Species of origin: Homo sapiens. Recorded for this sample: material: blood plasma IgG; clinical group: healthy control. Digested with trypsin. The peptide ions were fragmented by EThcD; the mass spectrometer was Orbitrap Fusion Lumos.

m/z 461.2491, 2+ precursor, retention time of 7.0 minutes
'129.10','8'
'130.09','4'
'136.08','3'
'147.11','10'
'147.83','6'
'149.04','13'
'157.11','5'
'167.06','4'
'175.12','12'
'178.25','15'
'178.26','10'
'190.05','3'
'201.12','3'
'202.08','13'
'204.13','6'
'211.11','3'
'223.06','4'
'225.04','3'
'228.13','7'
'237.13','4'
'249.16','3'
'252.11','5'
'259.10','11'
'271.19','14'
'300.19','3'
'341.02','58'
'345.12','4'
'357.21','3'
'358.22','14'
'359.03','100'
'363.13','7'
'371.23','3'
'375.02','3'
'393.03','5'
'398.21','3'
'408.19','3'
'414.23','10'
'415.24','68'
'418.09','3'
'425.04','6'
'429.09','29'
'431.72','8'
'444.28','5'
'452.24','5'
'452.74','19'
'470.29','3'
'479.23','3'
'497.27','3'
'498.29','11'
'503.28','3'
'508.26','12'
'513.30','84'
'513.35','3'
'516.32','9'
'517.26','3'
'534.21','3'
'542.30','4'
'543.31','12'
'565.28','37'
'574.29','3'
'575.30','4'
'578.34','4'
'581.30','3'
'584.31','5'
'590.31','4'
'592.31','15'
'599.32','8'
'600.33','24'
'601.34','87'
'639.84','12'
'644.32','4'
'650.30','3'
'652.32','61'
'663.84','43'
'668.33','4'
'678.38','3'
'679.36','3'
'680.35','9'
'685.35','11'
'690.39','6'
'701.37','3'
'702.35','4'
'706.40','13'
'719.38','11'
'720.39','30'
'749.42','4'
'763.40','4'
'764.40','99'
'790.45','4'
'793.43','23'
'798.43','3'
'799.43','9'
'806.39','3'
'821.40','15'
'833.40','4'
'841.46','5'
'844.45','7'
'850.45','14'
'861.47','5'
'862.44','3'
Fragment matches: no ion series assigned
Candidate: unassigned